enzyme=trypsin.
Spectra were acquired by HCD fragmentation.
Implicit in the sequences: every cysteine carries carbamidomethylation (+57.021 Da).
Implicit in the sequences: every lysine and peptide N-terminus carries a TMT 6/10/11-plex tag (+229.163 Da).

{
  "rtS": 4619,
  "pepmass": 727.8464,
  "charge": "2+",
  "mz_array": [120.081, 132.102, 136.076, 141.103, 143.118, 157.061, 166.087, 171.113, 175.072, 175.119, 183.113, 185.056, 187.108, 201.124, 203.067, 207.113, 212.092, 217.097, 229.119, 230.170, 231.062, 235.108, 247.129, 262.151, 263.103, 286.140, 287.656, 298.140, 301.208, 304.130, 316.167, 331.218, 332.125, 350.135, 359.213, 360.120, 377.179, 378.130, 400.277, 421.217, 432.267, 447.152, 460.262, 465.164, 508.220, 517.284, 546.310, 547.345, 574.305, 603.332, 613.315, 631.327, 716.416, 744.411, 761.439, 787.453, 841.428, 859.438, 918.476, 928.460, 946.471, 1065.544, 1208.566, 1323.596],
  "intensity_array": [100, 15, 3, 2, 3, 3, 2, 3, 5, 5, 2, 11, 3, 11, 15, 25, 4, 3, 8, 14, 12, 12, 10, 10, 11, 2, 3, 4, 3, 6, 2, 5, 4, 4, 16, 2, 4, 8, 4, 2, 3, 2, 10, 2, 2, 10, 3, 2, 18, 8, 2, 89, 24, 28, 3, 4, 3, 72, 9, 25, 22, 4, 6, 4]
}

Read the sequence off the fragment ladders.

For the precursor at m/z 727.8464 in charge state 2+, the neutral mass is 1453.678 Da.

The b series is read from the N-terminus and starts from a proton (1.007):
b1 359.213: +358.206 = E with the terminal +229.16
b2 460.262: +101.049 = T
b3 517.284: +57.022 = G
b4 574.305: +57.021 = G
b5 631.327: +57.022 = G
b6 744.411: +113.084 = L/I
b7 859.438: +115.027 = D
b8 946.471: +87.033 = S
b10 1208.566: +262.095 = a gap, perhaps D + F, or M + M
b11 1323.596: +115.030 = D
Remainder from the last b ion to MH+ minus water: 113.08 = L/I

Combined: ETGGGLDS{262.095}DL. These steps give only the mass of each gap. L stands for leucine or isoleucine, which have the same mass.

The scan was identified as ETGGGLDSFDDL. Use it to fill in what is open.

Gap 262.095 -> FD (262.095)
Total: 1453.678 Da calculated, 1453.678 Da from the precursor.

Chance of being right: 0.99
Assigned peaks:
mz,ion
132.102,y1
247.129,y2
359.213,b1
460.262,b2
517.284,b3
574.305,b4
631.327,b5
744.411,b6
859.438,b7
946.471,b8
1208.566,b10
1323.596,b11
229.119,y2-H2O
613.315,b5-H2O
841.428,b7-H2O
928.460,b8-H2O
331.218,a1
432.267,a2
546.310,a4
603.332,a5
716.416,a6
918.476,a8
143.118,internal GL-CO
171.113,internal GL
175.072,internal DS-CO
185.056,internal DS-H2O
203.067,internal DS
207.113,internal SF-CO
217.097,internal SF-H2O
231.062,internal DD
235.108,internal SF
263.103,internal FD
286.140,internal GLD
332.125,internal DSF-H2O
350.135,internal DSF
378.130,internal FDD
465.164,internal DSFD
120.081,Imm-F
230.170,intact tag